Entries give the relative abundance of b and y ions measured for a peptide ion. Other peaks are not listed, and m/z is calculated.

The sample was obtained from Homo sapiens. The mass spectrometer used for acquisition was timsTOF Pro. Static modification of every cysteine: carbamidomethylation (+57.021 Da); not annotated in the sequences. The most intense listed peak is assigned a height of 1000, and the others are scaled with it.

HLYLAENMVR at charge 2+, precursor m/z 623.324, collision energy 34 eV
1) 251.150 (480) = b2
2) 648.313 (391) = y5
3) 719.350 (213) = y6
4) 727.377 (337) = b6
5) 832.435 (257) = y7
6) 841.420 (634) = b7
7) 972.461 (144) = b8
8) 995.498 (1000) = y8
9) 1108.582 (337) = y9

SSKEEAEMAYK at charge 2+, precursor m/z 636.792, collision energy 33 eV
1) 310.176 (570) = y2
2) 381.213 (123) = y3
3) 432.209 (761) = b4
4) 512.254 (491) = y4
5) 561.251 (632) = b5
6) 641.296 (442) = y5
7) 712.333 (902) = y6
8) 761.331 (319) = b7
9) 841.376 (509) = y7
10) 892.372 (110) = b8
11) 963.409 (1000) = b9
12) 970.419 (736) = y8
13) 1126.472 (301) = b10

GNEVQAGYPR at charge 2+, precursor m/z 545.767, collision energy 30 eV
1) 272.172 (1000) = y2
2) 301.114 (584) = b3
3) 492.257 (933) = y4
4) 563.294 (876) = y5
5) 599.278 (921) = b6
6) 691.352 (551) = y6
7) 790.421 (472) = y7
8) 919.463 (101) = y8

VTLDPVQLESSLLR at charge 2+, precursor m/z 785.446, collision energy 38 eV
1) 201.123 (828) = b2
2) 314.207 (798) = b3
3) 429.234 (567) = b4
4) 526.287 (522) = b5
5) 575.351 (597) = y5
6) 625.356 (791) = b6
7) 704.394 (985) = y6
8) 753.414 (321) = b7
9) 817.478 (843) = y7
10) 866.498 (209) = b8
11) 945.536 (1000) = y8
12) 1044.605 (396) = y9
13) 1141.658 (425) = y10
14) 1256.684 (172) = y11
15) 1470.816 (687) = y13

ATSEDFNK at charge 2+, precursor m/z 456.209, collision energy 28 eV
1) 260.124 (1000) = b3
2) 523.251 (533) = y4
3) 651.262 (626) = b6
4) 652.294 (233) = y5
5) 739.326 (447) = y6
6) 765.305 (320) = b7

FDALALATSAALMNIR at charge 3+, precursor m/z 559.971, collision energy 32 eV
1) 263.103 (757) = b2
2) 334.140 (548) = b3
3) 402.246 (463) = y3
4) 518.261 (808) = b5
5) 533.286 (480) = y4
6) 631.345 (463) = b6
7) 646.370 (1000) = y5
8) 702.382 (407) = b7
9) 717.408 (554) = y6
10) 788.445 (667) = y7
11) 875.477 (994) = y8
12) 976.524 (198) = y9

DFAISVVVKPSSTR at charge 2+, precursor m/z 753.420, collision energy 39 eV
1) 263.103 (168) = b2
2) 334.140 (283) = b3
3) 447.224 (317) = b4
4) 534.256 (341) = b5
5) 547.283 (1000) = y5
6) 633.324 (189) = b6
7) 675.378 (312) = y6
8) 732.393 (206) = b7
9) 774.447 (645) = y7
10) 831.461 (158) = b8
11) 873.515 (189) = y8
12) 959.556 (48) = b9
13) 972.584 (194) = y9
14) 1059.616 (448) = y10
15) 1172.700 (269) = y11

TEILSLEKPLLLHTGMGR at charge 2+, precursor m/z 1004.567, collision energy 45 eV
1) 420.202 (1000) = y4
2) 457.266 (541) = b4
3) 544.298 (795) = b5
4) 657.382 (500) = b6
5) 658.309 (631) = y6
6) 786.424 (443) = b7
7) 884.477 (549) = y8
8) 997.561 (90) = y9
9) 1094.614 (533) = y10
10) 1222.709 (402) = y11
11) 1351.751 (328) = y12

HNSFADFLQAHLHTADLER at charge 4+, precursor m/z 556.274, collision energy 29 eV
1) 304.162 (478) = y2
2) 339.141 (688) = b3
3) 417.246 (664) = y3
4) 477.754 (712) = y8(2+)
5) 486.210 (293) = b4
6) 532.273 (542) = y4
7) 546.283 (644) = y9(2+)
8) 557.247 (366) = b5
9) 581.802 (517) = y10(2+)
10) 603.310 (532) = y5
11) 645.831 (385) = y11(2+)
12) 672.274 (1000) = b6
13) 702.373 (463) = y12(2+)
14) 704.357 (483) = y6
15) 819.342 (488) = b7
16) 833.421 (410) = y14(2+)
17) 841.416 (605) = y7
18) 932.426 (268) = b8
19) 954.500 (390) = y8
20) 1091.559 (419) = y9
21) 1131.522 (283) = b10
22) 1162.596 (385) = y10

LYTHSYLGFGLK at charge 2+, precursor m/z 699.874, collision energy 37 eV
1) 317.218 (865) = y3
2) 378.202 (729) = b3
3) 464.287 (473) = y4
4) 515.261 (446) = b4
5) 521.308 (628) = y5
6) 602.293 (804) = b5
7) 634.392 (588) = y6
8) 765.357 (797) = b6
9) 797.456 (1000) = y7
10) 878.441 (297) = b7
11) 884.488 (642) = y8
12) 935.462 (784) = b8
13) 1021.547 (459) = y9
14) 1122.594 (500) = y10
15) 1139.552 (189) = b10
16) 1252.636 (122) = b11

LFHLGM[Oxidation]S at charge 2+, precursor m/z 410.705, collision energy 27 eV
1) 398.219 (594) = b3
2) 423.191 (400) = y4
3) 511.303 (655) = b4
4) 560.250 (291) = y5
5) 568.324 (1000) = b5
6) 707.318 (400) = y6
7) 715.360 (212) = b6